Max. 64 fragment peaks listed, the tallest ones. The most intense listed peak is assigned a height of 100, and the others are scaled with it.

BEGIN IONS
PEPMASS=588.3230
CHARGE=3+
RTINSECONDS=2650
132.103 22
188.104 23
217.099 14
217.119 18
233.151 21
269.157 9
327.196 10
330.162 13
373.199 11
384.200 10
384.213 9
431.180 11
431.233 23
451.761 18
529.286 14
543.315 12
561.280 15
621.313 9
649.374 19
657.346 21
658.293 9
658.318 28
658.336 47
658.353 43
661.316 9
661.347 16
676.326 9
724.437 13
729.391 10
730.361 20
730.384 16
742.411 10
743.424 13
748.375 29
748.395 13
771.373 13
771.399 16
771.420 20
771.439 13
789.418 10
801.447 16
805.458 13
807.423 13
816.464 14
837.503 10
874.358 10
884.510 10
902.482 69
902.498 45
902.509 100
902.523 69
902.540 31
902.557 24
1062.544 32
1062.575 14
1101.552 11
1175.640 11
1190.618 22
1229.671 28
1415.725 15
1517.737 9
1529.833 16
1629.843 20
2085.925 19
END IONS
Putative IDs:
1. NTLQGFSIPFRAADLL | 0.90
Chemical formula: C81H127N21O23; Calculated mass: 1761.9414 Da; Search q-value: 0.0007; Protein: Sortilin-related receptor (SORL1, Q92673); Location: 195-210; Stretches of unproven order: N1-F6, F10-A12, A13-L15
Peak identities: 132.103 [y1] | 188.104 [a2] | 431.233 [y4] | 451.761 [y8++] | 543.315 [y10-NH3++] | 658.336 [b12-NH3++] | 661.316 [b6] | 730.361 [b7-H2O] | 748.375 [b7] | 805.458 [y7] | 807.423 [b15-H2O++] | 816.464 [y15-NH3++] | 884.510 [y8-H2O] | 902.509 [y8] | 1529.833 [y14-H2O]

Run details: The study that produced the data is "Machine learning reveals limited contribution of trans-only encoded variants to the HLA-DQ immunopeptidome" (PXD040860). Sample organism: Homo sapiens. HLA-DQ-bound peptides were purified with an HLA-DQ-specific antibody from 16 HLA-homozygous B lymphoblastoid cell lines covering 14 frequent HLA-DQ molecules. The data were used to train and evaluate a peptide presentation predictor and to test whether trans-only HLA-DQ alpha/beta variants contribute to the HLA-DQ immunopeptidome. Each cell line's eluate was fractionated by reversed-phase HPLC, and each fraction was run separately. Experimental condition: run type: fraction series; strain: IHW09013; material: HLA-homozygous B lymphoblastoid cells; medium: RPMI with 15% fetal bovine serum and sodium pyruvate; extract: HLA-DQ-bound peptides (SPVL3 antibody affinity eluate); fraction: RP-HPLC fraction 27. Data were acquired on peptides that had not been treated with a protease. The peptides were measured on TripleTOF 5600.